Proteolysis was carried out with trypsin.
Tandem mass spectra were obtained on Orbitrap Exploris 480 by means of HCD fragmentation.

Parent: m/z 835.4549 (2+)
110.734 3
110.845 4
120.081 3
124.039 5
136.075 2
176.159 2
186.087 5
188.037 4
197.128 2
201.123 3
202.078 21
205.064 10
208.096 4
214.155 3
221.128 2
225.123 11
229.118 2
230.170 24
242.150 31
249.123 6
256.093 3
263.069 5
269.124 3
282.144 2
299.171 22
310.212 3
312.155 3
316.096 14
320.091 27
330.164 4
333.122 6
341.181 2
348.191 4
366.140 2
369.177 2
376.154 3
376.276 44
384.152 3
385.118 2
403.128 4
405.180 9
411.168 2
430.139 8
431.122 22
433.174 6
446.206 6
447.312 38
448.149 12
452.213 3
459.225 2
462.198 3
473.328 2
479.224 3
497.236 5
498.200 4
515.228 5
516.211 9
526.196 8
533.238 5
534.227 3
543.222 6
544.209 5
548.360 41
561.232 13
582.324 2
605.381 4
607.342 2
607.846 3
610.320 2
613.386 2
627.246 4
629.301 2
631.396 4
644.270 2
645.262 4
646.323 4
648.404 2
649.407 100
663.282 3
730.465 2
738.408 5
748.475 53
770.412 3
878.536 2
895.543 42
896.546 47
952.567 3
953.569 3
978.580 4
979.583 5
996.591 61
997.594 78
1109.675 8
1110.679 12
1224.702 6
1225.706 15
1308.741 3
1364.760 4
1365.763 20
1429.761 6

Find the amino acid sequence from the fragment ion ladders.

Neutral precursor mass: 1668.895 Da, from m/z 835.4549 at charge 2+.

With water plus a proton (19.018) as the starting point, the y ladder from the C-terminus reads:
y1 376.276: +357.258 = K(+229.16)
y2 447.312: +71.036 = A
y3 548.360: +101.048 = T
y4 649.407: +101.047 = T
y5 748.475: +99.068 = V
y6 895.543: +147.068 = F
y7 996.591: +101.048 = T
y8 1109.675: +113.084 = L/I
y9 1224.702: +115.027 = D
Difference between MH+ and the last y ion: 445.20 = unidentified residues

b-ion ladder, read starting at the N-terminus, from a single proton (1.007):
b2 242.150: +241.143 = possibly L/I + Q
b3 299.171: +57.021 = G
b4 446.206: +147.035 = M(+15.99)
b5 561.232: +115.026 = D

Combined: [241.143 Da]GM(ox)DLTFVTTAK(tmt). These steps give only the mass of each gap. L is written for L/I.

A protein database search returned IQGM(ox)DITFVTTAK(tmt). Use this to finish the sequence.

IQ weighs 241.143, for the gap of 241.143.
Its calculated mass is 1668.896 Da, and the precursor gives 1668.895.

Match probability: 99%
Peaks accounted for:
376.276: y1
447.312: y2
548.360: y3
649.407: y4
748.475: y5
895.543: y6
996.591: y7
1109.675: y8
1224.702: y9
242.150: b2
299.171: b3
446.206: b4
561.232: b5
631.396: y4-H2O
730.465: y5-H2O
978.580: y7-H2O
1364.760: y11-CH4SO
225.123: b2-NH3
282.144: b3-NH3
497.236: b5-CH4SO
543.222: b5-H2O
544.209: b5-NH3
610.320: b6-CH4SO
214.155: a2
533.238: a5
186.087: int. QG
201.123: int. VT
205.064: int. GM(ox)
221.128: int. TF-CO
229.118: int. DI
249.123: int. TF
263.069: int. M(ox)D
312.155: int. DIT-H2O
320.091: int. GM(ox)D
330.164: int. DIT
333.122: int. QGM(ox)
348.191: int. TFV
376.154: int. M(ox)DI
433.174: int. GM(ox)DI
448.149: int. QGM(ox)D
120.081: immonium F
230.170: cleaved tag
896.546: y6 isotope